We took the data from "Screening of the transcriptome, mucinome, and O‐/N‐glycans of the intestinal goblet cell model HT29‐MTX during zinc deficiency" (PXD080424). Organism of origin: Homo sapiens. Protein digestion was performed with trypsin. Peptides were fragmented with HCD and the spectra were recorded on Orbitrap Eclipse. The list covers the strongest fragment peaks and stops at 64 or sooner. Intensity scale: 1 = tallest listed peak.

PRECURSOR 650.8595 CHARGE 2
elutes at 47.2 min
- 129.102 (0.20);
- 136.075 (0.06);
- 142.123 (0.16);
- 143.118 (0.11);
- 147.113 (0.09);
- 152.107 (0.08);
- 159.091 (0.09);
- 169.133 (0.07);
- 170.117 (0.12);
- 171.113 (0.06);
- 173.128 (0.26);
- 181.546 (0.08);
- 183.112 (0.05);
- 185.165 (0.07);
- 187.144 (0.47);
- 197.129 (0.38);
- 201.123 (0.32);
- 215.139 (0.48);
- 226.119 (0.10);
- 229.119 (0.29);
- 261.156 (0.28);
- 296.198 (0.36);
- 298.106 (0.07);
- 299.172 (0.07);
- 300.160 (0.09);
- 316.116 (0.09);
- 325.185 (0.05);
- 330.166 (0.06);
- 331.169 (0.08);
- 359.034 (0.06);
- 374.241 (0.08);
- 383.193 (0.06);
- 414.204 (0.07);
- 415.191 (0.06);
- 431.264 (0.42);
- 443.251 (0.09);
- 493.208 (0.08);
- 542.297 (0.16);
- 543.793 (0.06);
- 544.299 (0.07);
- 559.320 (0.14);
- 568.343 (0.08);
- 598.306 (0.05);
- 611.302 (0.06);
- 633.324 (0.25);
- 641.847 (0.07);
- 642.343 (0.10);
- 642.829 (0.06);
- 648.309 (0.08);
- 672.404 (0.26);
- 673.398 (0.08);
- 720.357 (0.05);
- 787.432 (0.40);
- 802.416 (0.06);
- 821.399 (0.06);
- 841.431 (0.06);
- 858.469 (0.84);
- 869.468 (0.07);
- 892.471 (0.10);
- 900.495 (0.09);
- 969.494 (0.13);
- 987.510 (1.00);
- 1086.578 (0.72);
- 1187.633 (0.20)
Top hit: LTVEADLQGLNK
Match confidence: 99%
Next best: none
Molecular formula: C56H97N15O20; Bonds covered: 11 of 11; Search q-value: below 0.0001; Protein's organism: Homo sapiens; Stretches of unproven order: none
Matched peaks: 129.102 is y1-H2O | 143.118 is int(GL-CO) | 147.113 is y1 | 171.113 is int(GL) | 173.128 is int(TV-CO) | 183.112 is int(TV-H2O) | 187.144 is a2 | 197.129 is b2-H2O | 201.123 is int(TV) | 215.139 is b2 | 229.119 is int(VE) | 261.156 is y2 | 296.198 is b3-H2O | 298.106 is int(EAD-H2O) | 299.172 is int(LQG) | 316.116 is int(EAD) | 330.166 is int(TVE) | 374.241 is y3 | 431.264 is y4 | 443.251 is b4 | 542.297 is y5-NH3 | 543.793 is y10++ | 544.299 is y10++ 13C | 559.320 is y5 | 611.302 is b6-H2O | 642.343 is p-NH3++ | 672.404 is y6 | 787.432 is y7 | 858.469 is y8 | 969.494 is y9-H2O | 987.510 is y9 | 1086.578 is y10 | 1187.633 is y11